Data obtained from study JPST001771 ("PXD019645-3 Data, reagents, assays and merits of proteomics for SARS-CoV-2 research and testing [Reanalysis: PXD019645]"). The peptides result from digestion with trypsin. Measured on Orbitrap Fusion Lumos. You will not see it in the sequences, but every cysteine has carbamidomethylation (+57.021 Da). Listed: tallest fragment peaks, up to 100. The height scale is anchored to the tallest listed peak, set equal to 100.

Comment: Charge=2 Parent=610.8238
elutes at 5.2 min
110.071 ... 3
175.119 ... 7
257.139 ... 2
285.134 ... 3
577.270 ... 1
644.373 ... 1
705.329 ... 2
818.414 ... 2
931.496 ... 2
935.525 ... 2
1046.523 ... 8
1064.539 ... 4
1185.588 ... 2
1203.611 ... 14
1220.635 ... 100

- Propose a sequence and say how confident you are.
  RYQEQLLDR
Match confidence: near certain

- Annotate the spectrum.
  1220.635  precursor
1046.523  b8
175.119  y1
1064.539  y8
818.414  b6
931.496  b7
705.329  b5
644.373  y5
577.270  b4